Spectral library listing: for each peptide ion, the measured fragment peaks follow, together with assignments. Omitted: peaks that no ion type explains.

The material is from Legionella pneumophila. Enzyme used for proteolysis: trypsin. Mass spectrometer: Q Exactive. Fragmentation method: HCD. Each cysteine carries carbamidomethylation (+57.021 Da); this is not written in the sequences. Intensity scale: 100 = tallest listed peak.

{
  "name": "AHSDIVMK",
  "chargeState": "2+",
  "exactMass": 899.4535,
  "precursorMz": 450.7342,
  "mz": [104.05,110.07,129.10,130.09,147.11,181.11,209.10,260.14,261.13,278.13,278.15,296.14,316.15,328.19,340.13,377.22,393.15,406.21,406.71,411.16,415.22,441.73,453.21,490.31,496.25,506.24,524.25,595.32,605.30,605.33,623.32,692.37,829.42],
  "intensity": [30,44,56,36,56,33,100,6,3,2,51,7,23,2,6,11,3,6,6,19,43,7,7,15,10,3,34,8,9,5,27,65,2],
  "annotation": ["imm. M","imm. H","y1-H2O","y1-NH3","y1","a2","b2","y2-H2O","y2-NH3","b3-H2O","y2","b3","SDI internal","DIV internal","HSD internal","y3","b4-H2O","y7-H2O++","y7-H2O++ isotope","b4","y7++","precursor-H2O++","HSDI internal","y4","a5","b5-H2O","b5","a6","b6-H2O","y5","b6","y6","y7"]
}
Confidence: 0.99

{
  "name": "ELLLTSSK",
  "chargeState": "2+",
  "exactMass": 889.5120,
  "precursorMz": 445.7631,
  "mz": [102.06,129.10,130.09,147.11,199.18,203.10,215.14,216.13,225.12,227.18,234.14,243.13,303.17,315.69,321.18,324.70,328.22,338.21,404.21,422.22,517.30,535.31,552.34,630.38,648.39,761.48],
  "intensity": [7,19,7,21,32,2,68,10,13,16,33,23,3,5,35,2,3,16,7,100,16,76,3,6,58,3],
  "annotation": ["a1","y1-H2O","y1-NH3","y1","LL-CO internal","y4-NH3++","a2","y2-H2O","b2-H2O","LL internal","y2","b2","y3-H2O","y6-H2O++","y3","y6++","a3","b3-H2O","y4-H2O","y4","y5-H2O","y5","b5-H2O","y6-H2O","y6","y7"]
}
Confidence: 0.99

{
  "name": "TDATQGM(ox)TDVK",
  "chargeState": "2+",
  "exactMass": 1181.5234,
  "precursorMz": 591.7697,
  "mz": [101.07,129.10,130.09,145.10,147.11,155.08,159.08,173.09,186.09,187.07,189.09,199.07,205.06,217.08,228.17,230.11,246.18,270.11,287.13,288.12,325.15,361.17,361.21,371.16,389.17,397.69,421.14,444.25,448.21,462.26,474.73,499.21,517.23,545.29,602.31,609.29,666.31,703.27,721.28,730.37,776.36,777.34,794.37,831.42,877.41,895.42,902.46,948.44,966.46,1017.49,1081.48],
  "intensity": [6,11,10,11,20,4,3,13,3,4,27,3,3,100,1,7,34,10,1,36,1,2,6,16,9,1,3,1,3,9,5,4,1,1,23,5,50,3,3,11,6,22,23,16,1,28,14,3,19,3,2],
  "annotation": ["imm. Q","y1-H2O","y1-NH3","AT-CO internal","y1","AT-H2O internal","DA-CO internal","AT internal","QG internal","DA internal","a2","b2-H2O","GM(ox) internal","b2","y2-H2O","TQ internal","y2","b3-H2O","TQG internal","b3","y6-NH3++","a4","y3","b4-H2O","b4","y7++","GM(ox)TD internal","y4-H2O","y8++","y4","y9-H2O++","b5-H2O","b5","y5-CH4SO","y6-CH4SO","y5","y6","b7-H2O","b7","y7-CH4SO","y7-H2O","y7-NH3","y7","y8-CH4SO","y8-H2O","y8","y9-CH4SO","y9-H2O","y9","y10-CH4SO","y10"]
}
Confidence: 0.99

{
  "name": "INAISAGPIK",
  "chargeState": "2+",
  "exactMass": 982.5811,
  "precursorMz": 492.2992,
  "mz": [129.10,130.09,147.11,200.14,211.11,216.10,228.13,260.20,268.17,299.17,357.25,414.27,485.31,572.34,685.42,756.46,853.48,870.50],
  "intensity": [38,9,25,12,19,39,64,5,8,45,16,32,15,100,42,80,7,50],
  "annotation": ["y1-H2O","y1-NH3","y1","a2","b2-NH3","SAG internal","b2","y2","GPI internal","b3","y3","y4","y5","y6","y7","y8","y9-NH3","y9"]
}
Confidence: 0.99

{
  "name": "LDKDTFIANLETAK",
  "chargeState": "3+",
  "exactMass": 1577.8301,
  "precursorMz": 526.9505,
  "mz": [102.06,120.08,129.10,130.09,147.11,218.15,229.12,319.20,428.21,448.24,472.24,675.37,702.35,720.36,746.40],
  "intensity": [13,100,57,10,37,7,14,17,16,18,10,30,10,47,52],
  "annotation": ["imm. E","imm. F","y1-H2O","y1-NH3","y1","y2","b2","y3","ANLE internal","y4","b4","y6","b6-H2O","b6","y7"]
}
Confidence: 0.99